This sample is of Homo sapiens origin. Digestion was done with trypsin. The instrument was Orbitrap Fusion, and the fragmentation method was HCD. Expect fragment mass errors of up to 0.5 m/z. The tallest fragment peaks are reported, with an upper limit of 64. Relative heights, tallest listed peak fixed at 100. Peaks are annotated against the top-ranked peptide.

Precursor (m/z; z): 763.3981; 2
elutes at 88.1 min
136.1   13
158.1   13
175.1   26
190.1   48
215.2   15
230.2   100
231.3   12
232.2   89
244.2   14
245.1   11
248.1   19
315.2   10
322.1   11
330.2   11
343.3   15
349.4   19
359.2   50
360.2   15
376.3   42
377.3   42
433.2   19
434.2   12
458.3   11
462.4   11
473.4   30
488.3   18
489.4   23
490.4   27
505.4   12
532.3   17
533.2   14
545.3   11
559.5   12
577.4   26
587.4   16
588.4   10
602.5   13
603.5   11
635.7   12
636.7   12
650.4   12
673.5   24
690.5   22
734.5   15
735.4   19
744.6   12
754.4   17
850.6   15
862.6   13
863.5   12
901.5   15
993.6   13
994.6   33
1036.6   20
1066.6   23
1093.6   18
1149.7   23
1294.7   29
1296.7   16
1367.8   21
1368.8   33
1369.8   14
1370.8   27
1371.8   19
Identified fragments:
158.1,y1-NH3
175.1,y1
215.2,y2-NH3
232.2,y2
330.2,y3-NH3
349.4,a1
377.3,b1
462.4,a2
490.4,b2
559.5,b3-H2O
577.4,b3
690.5,b4
754.4,precursor-H2O 2+
850.6,b5
1036.6,y9
1066.6,b7
1149.7,y10
1294.7,b9
Peptide call: (tmt)-FLSLC(cam)SELDGR
Estimated confidence: confident
Monoisotopic mass: 1524.7809 Da; Precursor error: +0.5 ppm; Matched intensity: 32%; Bonds covered: 8 of 10; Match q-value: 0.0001; Protein match: Speckle targeted PIP5K1A-regulated poly(A) polymerase (TUT1, Q9H6E5); Position in protein: 395-405; Organism: Homo sapiens; Measured neutral mass: 1524.782 Da; Stretches of unproven order: S6-E7, L8-D9